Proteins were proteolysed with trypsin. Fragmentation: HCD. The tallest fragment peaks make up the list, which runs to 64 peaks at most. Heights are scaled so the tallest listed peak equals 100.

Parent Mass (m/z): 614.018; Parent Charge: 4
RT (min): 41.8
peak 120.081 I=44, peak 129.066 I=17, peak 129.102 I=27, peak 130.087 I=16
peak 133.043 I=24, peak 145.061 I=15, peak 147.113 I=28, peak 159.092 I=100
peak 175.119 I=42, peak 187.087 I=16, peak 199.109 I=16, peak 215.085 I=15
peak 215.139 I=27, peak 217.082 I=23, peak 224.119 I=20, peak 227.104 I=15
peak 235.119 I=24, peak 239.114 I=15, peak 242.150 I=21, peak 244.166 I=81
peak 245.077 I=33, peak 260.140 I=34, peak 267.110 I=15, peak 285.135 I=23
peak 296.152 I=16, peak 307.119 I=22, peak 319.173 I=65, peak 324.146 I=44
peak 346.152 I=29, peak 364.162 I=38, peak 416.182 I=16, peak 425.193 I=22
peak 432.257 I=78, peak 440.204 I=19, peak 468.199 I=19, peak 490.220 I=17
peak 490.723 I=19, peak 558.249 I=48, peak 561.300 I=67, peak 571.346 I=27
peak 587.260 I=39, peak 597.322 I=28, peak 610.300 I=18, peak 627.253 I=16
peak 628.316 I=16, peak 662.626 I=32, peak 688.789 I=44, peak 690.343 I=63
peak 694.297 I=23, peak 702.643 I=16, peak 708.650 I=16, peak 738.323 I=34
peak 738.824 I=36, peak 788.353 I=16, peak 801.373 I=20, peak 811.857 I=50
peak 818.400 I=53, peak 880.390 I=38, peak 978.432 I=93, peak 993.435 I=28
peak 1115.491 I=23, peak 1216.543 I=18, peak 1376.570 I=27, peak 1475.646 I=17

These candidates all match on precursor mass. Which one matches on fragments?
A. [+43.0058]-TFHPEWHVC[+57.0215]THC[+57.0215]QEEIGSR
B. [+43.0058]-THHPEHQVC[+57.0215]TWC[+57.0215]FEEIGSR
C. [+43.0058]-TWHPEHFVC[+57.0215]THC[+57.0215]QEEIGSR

Chosen: C ([+43.0058]-TWHPEHFVC[+57.0215]THC[+57.0215]QEEIGSR). How many b and y ions does each candidate match? 15 for A, 6 for B and 22 for C.

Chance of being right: 99%
Assigned peaks: {"120.08": "immonium F", "133.04": "immonium C(cam)", "145.06": "b1", "159.09": "immonium W", "175.12": "y1", "199.11": "internal PE-28", "227.10": "internal PE", "235.12": "internal HP", "239.11": "internal TH", "267.11": "internal EH", "285.14": "internal HF", "296.15": "internal WH-28", "319.17": "y3", "324.15": "internal WH", "346.15": "internal HPE-18", "364.16": "internal HPE", "416.18": "b6^2", "432.26": "y4", "440.20": "a3", "468.20": "b3", "558.25": "y9^2", "561.30": "y5", "587.26": "y14^3", "610.30": "internal PEHFV", "662.63": "y16^3", "688.79": "y11^2", "690.34": "y6", "694.30": "b5", "738.32": "b11^2", "738.82": "b11^2+i", "801.37": "y7-17", "811.86": "y13^2", "818.40": "y7", "880.39": "y14^2", "978.43": "b7", "993.44": "y16^2", "1115.49": "y9", "1216.54": "y10", "1376.57": "y11"}